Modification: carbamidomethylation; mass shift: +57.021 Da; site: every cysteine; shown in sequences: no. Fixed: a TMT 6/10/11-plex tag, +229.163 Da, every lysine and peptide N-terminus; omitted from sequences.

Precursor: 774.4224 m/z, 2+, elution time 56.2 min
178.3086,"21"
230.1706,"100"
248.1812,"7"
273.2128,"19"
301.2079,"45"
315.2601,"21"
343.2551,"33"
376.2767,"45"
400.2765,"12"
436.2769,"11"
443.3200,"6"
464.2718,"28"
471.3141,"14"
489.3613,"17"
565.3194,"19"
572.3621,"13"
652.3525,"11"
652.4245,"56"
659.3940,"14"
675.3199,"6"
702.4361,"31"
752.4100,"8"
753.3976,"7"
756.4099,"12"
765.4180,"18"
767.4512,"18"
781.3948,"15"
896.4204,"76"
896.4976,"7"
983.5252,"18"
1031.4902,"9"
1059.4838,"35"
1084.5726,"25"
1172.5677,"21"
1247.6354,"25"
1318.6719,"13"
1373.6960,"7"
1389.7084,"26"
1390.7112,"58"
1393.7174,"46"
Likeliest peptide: AYTSEDYLK (0.99)
Mods: only the fixed ones; Precursor error: +1.1 ppm; Cleavages seen: 8 of 8
Interpreted peaks:
178.3086,"21" [unknown]
230.1706,"100" [whole tag]
248.1812,"7" [unknown]
273.2128,"19" [a_1]
301.2079,"45" [b_1]
315.2601,"21" [unknown]
343.2551,"33" [unknown]
376.2767,"45" [y_1]
400.2765,"12" [unknown]
436.2769,"11" [a_2]
443.3200,"6" [unknown]
464.2718,"28" [b_2]
471.3141,"14" [unknown]
489.3613,"17" [y_2]
565.3194,"19" [b_3]
572.3621,"13" [unknown]
652.3525,"11" [b_4]
652.4245,"56" [y_3]
659.3940,"14" [unknown]
675.3199,"6" [unknown]
702.4361,"31" [unknown]
752.4100,"8" [unknown]
753.3976,"7" [a_5]
756.4099,"12" [unknown]
765.4180,"18" [precursor-H2O(2+)]
767.4512,"18" [y_4]
781.3948,"15" [b_5]
896.4204,"76" [b_6]
896.4976,"7" [y_5]
983.5252,"18" [y_6]
1031.4902,"9" [a_7]
1059.4838,"35" [b_7]
1084.5726,"25" [y_7]
1172.5677,"21" [b_8]
1247.6354,"25" [y_8]
1318.6719,"13" [unknown]
1373.6960,"7" [unknown]
1389.7084,"26" [unknown]
1390.7112,"58" [unknown]
1393.7174,"46" [unknown]

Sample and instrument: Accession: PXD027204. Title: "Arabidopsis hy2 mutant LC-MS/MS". Species: Arabidopsis thaliana. Sample conditions: strain: Col-4; material: seedlings; genotype: wild type; medium: half-strength Murashige and Skoog, 1% sucrose, agar; fraction: 5. For digestion, trypsin was used. The mass spectrometer used was Orbitrap Fusion Lumos, with HCD as the fragmentation method.